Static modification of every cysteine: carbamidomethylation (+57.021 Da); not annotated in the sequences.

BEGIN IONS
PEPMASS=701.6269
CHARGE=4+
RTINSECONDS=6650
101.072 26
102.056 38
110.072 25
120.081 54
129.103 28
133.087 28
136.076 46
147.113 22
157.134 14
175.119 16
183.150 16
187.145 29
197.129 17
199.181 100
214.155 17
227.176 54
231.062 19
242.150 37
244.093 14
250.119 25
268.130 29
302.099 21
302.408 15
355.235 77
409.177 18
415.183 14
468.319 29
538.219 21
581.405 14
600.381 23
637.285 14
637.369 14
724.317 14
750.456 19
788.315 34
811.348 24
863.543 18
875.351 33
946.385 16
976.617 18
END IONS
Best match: IIQILIATITHLLPSTEASSYEM[Oxidation]DK
Confidence in the match: good, 90%
Lower-ranked matches: none
Chemical formula: C125H207N29O41S | Calculated mass: 2802.4725 Da | Precursor mass error: +2.1 ppm | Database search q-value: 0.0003 | From protein: Ral GTPase-activating protein subunit alpha-1 (RALGAPA1, Q6GYQ0) | Position in protein: 1361-1385 | Stretches of unproven order: I6-E17, S20-Y21, M23-D24
Peak annotations: y1 = 147.113 | y3 = 409.177 | y4 = 538.219 | y6 = 788.315 | y7 = 875.351 | y8 = 946.385 | b2 = 227.176 | b3 = 355.235 | b4 = 468.319 | b5 = 581.405 | y1-H2O = 129.103 | y5-CH4SO = 637.285 | y6-CH4SO = 724.317 | y7-CH4SO = 811.348 | b11-H2O²⁺ = 600.381 | a2 = 199.181 | int(IQ-CO) = 214.155 | int(IQ) = 242.150 | int(PSTE) = 415.183 | Q immonium = 101.072 | E immonium = 102.056 | H immonium = 110.072 | Y immonium = 136.076

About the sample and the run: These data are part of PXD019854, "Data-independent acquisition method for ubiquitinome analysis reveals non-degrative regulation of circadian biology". This one is from Homo sapiens. Experimental condition: strain: U2OS; material: cells; treatment: MG132 (proteasome inhibitor); dose: 10 µM; time: 4 h; medium: DMEM with 10% fetal bovine serum; extract: diGly (K-ε-GG) antibody enrichment; fraction: pool P2. Protease used: trypsin. How were the spectra acquired? On Q Exactive, using HCD.